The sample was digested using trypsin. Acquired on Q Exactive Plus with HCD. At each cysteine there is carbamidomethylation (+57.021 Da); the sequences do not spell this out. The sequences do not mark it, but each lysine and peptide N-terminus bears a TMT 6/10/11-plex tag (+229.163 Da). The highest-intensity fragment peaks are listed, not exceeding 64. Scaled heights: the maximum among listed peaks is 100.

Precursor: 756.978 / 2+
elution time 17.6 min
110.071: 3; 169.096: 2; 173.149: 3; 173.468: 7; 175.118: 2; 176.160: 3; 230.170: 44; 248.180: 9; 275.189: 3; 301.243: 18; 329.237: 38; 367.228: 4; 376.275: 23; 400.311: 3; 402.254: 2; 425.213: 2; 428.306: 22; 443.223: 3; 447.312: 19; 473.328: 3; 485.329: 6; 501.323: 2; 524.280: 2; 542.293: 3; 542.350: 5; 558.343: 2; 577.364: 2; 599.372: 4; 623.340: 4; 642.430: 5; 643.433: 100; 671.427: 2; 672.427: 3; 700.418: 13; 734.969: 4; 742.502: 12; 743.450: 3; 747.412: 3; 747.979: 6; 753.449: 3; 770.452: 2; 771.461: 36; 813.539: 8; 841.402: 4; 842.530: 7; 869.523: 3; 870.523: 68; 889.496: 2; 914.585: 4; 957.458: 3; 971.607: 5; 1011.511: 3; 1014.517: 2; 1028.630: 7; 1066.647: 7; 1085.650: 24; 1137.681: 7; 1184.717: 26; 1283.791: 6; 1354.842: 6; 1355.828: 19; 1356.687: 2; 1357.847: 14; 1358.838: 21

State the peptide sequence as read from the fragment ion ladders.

The precursor m/z of 756.978 at charge 2+ translates to a neutral mass of 1511.941 Da.

y ladder, starting at 19.018 for water plus a proton, read from the C-terminus:
y1 376.275: +357.257 = K(+229.16)
y2 447.312: +71.037 = A
y4 643.433: +196.121 = possibly P + V (order not shown)
y5 742.502: +99.069 = V
y6 813.539: +71.037 = A
y7 914.585: +101.046 = T
y8 971.607: +57.022 = G
y9 1028.630: +57.023 = G
y10 1085.650: +57.020 = G
y11 1184.717: +99.067 = V
Mass difference, last y ion to MH+: 328.23 = V with the terminal +229.16

b series, N-terminal residue first, counted from a proton (1.007):
b1 329.237: +328.230 = V with the terminal +229.16
b2 428.306: +99.069 = V
b3 485.329: +57.023 = G
b4 542.350: +57.021 = G
b5 599.372: +57.022 = G
b6 700.418: +101.046 = T
b7 771.461: +71.043 = A
b8 870.523: +99.062 = V
b10 1066.647: +196.124 = possibly P + V (order not shown)
b11 1137.681: +71.034 = A
From the end of the b ladder to the whole peptide (MH+, less water): 357.26 = K(+229.16)

Together the steps give VVGGGTAV<gap 196.124>AK, with each open stretch written as its mass.

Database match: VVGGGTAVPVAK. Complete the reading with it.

PV accounts for the 196.124 gap (calc. 196.121).
The peptide's calculated mass is 1511.944 Da.

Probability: 0.99
Identified fragments: 376.275 y1+ +K, 447.312 y2+ +A, 643.433 y4+ +PV, 742.502 y5+ +V, 813.539 y6+ +A, 914.585 y7+ +T, 971.607 y8+ +G, 1028.630 y9+ +G, 1085.650 y10+ +G, 1184.717 y11+ +V, 329.237 b1+ +V, 428.306 b2+ +V, 485.329 b3+ +G, 542.350 b4+ +G, 599.372 b5+ +G, 700.418 b6+ +T, 771.461 b7+ +A, 870.523 b8+ +V, 1066.647 b10+ +PV, 1137.681 b11+ +A, 753.449 b7-H2O+, 301.243 a1+, 400.311 a2+, 672.427 a6+, 842.530 a8+, 747.979 precursor-H2O++, 230.170 intact tag